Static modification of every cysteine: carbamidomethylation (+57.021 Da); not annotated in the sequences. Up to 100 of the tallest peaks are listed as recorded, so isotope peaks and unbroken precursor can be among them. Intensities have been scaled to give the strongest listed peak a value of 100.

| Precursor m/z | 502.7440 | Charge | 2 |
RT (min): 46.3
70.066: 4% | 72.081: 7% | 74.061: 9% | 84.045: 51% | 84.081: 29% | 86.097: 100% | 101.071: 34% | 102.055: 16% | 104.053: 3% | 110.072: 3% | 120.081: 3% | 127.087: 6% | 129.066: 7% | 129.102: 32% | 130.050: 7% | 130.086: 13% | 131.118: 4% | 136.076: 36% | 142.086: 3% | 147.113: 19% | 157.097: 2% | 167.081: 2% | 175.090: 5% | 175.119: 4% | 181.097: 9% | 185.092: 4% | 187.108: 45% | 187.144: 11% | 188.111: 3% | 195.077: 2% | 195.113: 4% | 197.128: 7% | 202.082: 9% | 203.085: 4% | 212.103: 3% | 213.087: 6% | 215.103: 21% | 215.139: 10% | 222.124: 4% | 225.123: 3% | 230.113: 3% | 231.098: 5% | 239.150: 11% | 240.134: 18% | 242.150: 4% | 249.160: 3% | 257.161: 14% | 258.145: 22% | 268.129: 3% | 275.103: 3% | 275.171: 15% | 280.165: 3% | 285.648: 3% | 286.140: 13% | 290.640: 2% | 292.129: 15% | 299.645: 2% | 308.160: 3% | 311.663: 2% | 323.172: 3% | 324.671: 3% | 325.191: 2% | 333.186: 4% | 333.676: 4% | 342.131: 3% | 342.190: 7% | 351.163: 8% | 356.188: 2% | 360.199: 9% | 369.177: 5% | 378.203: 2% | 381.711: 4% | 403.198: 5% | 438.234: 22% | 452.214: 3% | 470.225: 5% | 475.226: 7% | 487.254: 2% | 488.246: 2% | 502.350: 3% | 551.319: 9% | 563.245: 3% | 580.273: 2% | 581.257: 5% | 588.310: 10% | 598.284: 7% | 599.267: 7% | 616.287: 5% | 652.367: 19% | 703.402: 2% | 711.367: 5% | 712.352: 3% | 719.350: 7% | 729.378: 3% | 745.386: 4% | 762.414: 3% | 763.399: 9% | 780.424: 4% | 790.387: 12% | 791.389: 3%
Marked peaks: 175.119 [y1 +R], 360.199 [y3 +AN], 475.226 [y4 +D], 588.310 [y5 +L], 719.350 [y6 +M], 790.387 [y7 +A], 215.103 [b2 +DV], 286.140 [b3 +A], 342.190 [y3-18], 268.129 [b3-18], 187.108 [a2], 258.145 [a3], 72.081 [imm V], 86.097 [imm L/I], 104.053 [imm M], 188.111 [a2 M+1], 791.389 [y7 M+1]
ID: DVAMLDANR
Confidence: 99%
Formula: C40H69N13O15S
Precursor mass error: -2.2 ppm
Share of listed intensity explained: 30%
Bonds covered: 6 of 8
Protein match: TonB-dependent outer membrane receptor (PBR_0340, D8DXZ1)
Neutral mass: 1003.473 Da
Probable co-eluting peptide: QKETELQTLYQK, charge 3, m/z 503.60; its peaks: 147.113 [y1], 257.161 [b2], 275.171 [y2], 438.234 [y3], 487.254 [b4], 551.319 [y4], 652.367 [y5], 729.378 [b6], 780.424 [y6]

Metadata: Biological source: Segatella baroniae B14. Conditions of this sample: strain: B14; material: cells; medium: M2-B. The peptides result from digestion with trypsin. Tandem mass spectra were obtained on Q Exactive HF by means of HCD fragmentation.